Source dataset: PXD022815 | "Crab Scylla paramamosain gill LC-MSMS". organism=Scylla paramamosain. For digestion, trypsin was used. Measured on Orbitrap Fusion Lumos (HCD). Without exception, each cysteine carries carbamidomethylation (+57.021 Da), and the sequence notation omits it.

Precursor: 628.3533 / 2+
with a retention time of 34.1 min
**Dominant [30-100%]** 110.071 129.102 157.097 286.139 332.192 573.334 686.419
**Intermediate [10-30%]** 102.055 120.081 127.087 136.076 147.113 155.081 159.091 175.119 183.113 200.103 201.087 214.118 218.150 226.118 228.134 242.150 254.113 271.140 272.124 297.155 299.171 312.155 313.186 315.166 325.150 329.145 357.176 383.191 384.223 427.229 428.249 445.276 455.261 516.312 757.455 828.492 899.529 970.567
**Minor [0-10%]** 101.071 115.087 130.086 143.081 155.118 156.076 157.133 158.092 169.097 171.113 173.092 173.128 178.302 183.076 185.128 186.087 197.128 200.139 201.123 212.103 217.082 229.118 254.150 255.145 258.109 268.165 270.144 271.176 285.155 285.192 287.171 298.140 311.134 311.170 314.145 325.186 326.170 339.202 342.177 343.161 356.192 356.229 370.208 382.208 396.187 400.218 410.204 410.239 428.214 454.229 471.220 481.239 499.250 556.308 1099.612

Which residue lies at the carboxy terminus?
Lysine, symbol K.

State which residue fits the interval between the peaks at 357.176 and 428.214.
Between the peaks lies a gap of 71.038, matching alanine (A), for which the residue mass is 71.037.

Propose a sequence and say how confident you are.
GVEAAAAIGAINAK (confident)

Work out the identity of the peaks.
y1	147.113
y2	218.150
y3	332.192
y4	445.276
y5	516.312
y6	573.334
y7	686.419
y8	757.455
y9	828.492
y10	899.529
y11	970.567
y12	1099.612
b2	157.097
b3	286.139
b4	357.176
b5	428.214
b6	499.250
y1-NH3	130.086
y2-H2O	200.139
y2-NH3	201.123
y3-NH3	315.166
y4-NH3	428.249
y6-NH3	556.308
b5-H2O	410.204
b6-H2O	481.239
a2	129.102
a5	400.218
int AA-CO	115.087
int AA	143.081
int AI-CO	157.133
int NA-CO	158.092
int IG	171.113
int EA-CO	173.092
int EA-H2O	183.076
int AI	185.128
int NA	186.087
int EA	201.087
int AAA	214.118
int IN	228.134
int VE	229.118
int AIG	242.150
int EAA-H2O	254.113
int EAA	272.124
int AAAA	285.155
int AIN	299.171
int AAIG	313.186
int EAAA	343.161
int GAIN	356.192
int AINA	370.208
immonium E	102.055

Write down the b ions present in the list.
b2, b3, b4, b5 and b6.

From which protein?
limulus clotting factor C (O3P69_007128, A0AAW0V3Y5), residues 123 to 136.

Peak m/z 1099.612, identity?
m/z 1099.612 is identified as y12, representing the last 12 residues (EAAAAIGAINAK), charge 1+.